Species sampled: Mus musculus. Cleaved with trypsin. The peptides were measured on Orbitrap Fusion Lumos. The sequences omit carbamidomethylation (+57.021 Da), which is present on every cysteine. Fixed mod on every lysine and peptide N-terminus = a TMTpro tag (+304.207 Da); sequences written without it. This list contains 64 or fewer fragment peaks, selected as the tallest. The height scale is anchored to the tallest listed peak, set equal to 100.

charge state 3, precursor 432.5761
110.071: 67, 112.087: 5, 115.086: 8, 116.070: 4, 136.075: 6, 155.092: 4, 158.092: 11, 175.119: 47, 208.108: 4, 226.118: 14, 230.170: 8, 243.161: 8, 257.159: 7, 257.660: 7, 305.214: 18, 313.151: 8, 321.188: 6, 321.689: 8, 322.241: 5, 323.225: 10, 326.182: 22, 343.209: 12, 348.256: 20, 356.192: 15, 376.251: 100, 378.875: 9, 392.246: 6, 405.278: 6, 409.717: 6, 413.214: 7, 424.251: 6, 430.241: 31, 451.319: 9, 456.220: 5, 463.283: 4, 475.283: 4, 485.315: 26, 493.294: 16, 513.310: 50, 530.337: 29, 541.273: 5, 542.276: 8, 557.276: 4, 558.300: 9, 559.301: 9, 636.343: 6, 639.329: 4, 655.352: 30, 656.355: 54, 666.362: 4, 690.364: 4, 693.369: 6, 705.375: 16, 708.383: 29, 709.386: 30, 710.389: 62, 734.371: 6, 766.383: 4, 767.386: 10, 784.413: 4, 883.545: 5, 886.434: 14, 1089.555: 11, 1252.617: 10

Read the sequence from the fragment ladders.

The precursor, m/z 432.5761 with charge state 3+, has neutral mass 1294.706 Da.

y ions read from the C-terminal end; the starting point is water plus a proton (19.018):
y1 175.119: +156.101 = R
y3 343.209: +168.090 = a gap that could be A + P
y4 430.241: +87.032 = S
y5 558.300: +128.059 = Q
y6 655.352: +97.052 = P
From the last y ion to the intact peptide (MH+): 640.36 = residues not identified by this step

b ions read from the N-terminal end; the starting point is a proton (1.007):
b1 376.251: +375.244 = A with the terminal +304.21
b2 513.310: +137.059 = H

Between the cleavages of b 513.310 and y 655.352, by the precursor mass: 128.06 = Q

From these steps alone: AHQPQS[168.090 Da]R.

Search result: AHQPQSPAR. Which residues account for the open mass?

PA accounts for the 168.090 gap (calc. 168.090).
The whole peptide comes to 1294.707 Da, against 1294.706 measured.

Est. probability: 99%
Assignments: 376.251 is b1, 110.071 is imm. H, 513.310 is b2, 175.119 is y1, 430.241 is y4, 655.352 is y6, 485.315 is a2, 326.182 is y3-NH3, 348.256 is a1, 305.214 is intact tag, 226.118 is internal QP, 343.209 is y3, 158.092 is y1-NH3, 558.300 is y5, 313.151 is internal PQS, 413.214 is y4-NH3, 257.159 is b2++, 321.188 is b3++, 112.087 is imm. R-NH3, 541.273 is y5-NH3, 766.383 is y7-NH3